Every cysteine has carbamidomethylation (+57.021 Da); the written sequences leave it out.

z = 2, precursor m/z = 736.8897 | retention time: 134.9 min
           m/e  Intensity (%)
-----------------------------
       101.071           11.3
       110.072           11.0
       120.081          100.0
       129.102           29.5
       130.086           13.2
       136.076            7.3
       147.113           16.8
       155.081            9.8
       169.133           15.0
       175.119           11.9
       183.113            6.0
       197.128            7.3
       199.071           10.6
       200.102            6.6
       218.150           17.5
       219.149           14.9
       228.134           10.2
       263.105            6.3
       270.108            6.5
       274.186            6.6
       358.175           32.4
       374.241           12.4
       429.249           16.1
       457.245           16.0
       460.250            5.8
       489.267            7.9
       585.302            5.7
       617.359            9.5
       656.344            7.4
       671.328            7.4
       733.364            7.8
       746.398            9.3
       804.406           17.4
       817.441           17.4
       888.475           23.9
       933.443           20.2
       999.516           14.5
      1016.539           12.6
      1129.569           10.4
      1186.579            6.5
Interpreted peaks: [(147.113, "y1 +K"), (218.150, "y2 +A"), (374.241, "y4 +GV"), (489.267, "y5 +D"), (617.359, "y6 +K"), (746.398, "y7 +E"), (817.441, "y8 +A"), (888.475, "y9 +A"), (1016.539, "y10 +Q"), (358.175, "b3 +[Gln->pyro-Glu]-QVF"), (457.245, "b4 +V"), (585.302, "b5 +Q"), (656.344, "b6 +A"), (129.102, "y1-H2O"), (130.086, "y1-NH3"), (999.516, "y10-NH3"), (183.113, "a2"), (429.249, "a4"), (200.102, "int QA"), (228.134, "int VQ"), (101.071, "Q immonium"), (120.081, "F immonium")]
First choice: [Gln->pyro-Glu]-QVFVQAAEKDGVAK
How sure: 0.99
Calculated monoisotopic mass: 1471.7671 Da
Mass error: -1.5 ppm
Share of listed intensity explained: 68%
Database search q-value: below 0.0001
From protein: Probable parvulin-type peptidyl-prolyl cis-trans isomerase (BB3803, Q7WCX5)
Neutral mass: 1471.765 Da
Stretches of unproven order: Q1-F3, G11-V12

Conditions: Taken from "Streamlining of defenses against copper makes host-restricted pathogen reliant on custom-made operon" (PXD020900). Sample from Bordetella bronchiseptica. Conditions of this sample: material: cells; medium: Stainer-Scholte medium. The proteins had been digested by trypsin. The measurements were made on Q Exactive.